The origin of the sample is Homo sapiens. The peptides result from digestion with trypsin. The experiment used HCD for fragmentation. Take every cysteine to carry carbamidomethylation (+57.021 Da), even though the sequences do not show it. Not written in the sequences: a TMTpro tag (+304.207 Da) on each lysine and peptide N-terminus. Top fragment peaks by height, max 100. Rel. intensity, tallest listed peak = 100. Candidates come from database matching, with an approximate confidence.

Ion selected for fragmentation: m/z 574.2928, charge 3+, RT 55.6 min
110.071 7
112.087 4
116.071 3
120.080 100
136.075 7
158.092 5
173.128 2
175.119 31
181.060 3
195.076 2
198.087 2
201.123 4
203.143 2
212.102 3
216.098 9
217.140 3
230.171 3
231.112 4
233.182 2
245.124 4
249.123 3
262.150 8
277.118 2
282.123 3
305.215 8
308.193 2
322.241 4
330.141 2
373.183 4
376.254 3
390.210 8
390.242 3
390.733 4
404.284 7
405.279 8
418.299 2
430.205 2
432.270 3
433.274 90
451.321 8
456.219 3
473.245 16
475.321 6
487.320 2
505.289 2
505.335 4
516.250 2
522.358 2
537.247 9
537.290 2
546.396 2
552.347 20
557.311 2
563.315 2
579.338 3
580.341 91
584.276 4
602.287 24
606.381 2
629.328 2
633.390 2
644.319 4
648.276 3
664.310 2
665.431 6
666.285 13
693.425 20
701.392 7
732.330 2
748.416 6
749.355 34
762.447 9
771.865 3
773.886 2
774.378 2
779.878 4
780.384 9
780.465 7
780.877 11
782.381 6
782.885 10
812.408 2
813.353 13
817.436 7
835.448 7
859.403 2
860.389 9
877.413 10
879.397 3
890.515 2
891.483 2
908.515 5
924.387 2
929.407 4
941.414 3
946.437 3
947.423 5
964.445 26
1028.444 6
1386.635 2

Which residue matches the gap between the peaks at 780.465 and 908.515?
The observed gap, 128.050, agrees with the residue mass of glutamine (Q), 128.059.

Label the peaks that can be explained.
120.08 is F immonium | 580.34 is b2 | 433.27 is b1 | 749.36 is y6-CH4SO | 175.12 is y1 | 964.45 is y8-CH4SO | 602.29 is y5-CH4SO | 693.43 is b3 | 552.35 is a2 | 473.25 is y4-CH4SO | 666.29 is y5 | 813.35 is y6 | 877.41 is y7-CH4SO | 216.10 is internal SQ | 762.45 is b4-H2O | 537.25 is y4 | 405.28 is a1 | 262.15 is y2 | 390.21 is y3 | 305.22 is whole tag | 780.47 is b4 | 665.43 is a3 | 1028.44 is y8 | 158.09 is y1-NH3 | 908.52 is b5 | 373.18 is y3-NH3 | 112.09 is R-NH3 immonium | 201.12 is internal LS | 245.12 is y2-NH3 | 941.41 is y7 | 249.12 is internal FE-CO | 648.28 is y5-H2O | 277.12 is internal FE | 924.39 is y7-NH3 | 430.21 is y10 3+ | 563.32 is b2-NH3 | 173.13 is internal LS-CO | 891.48 is b5-NH3 | 198.09 is internal SQ-H2O

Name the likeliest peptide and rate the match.
QFLSQFEM[+15.9949]QSR
Confidence: firm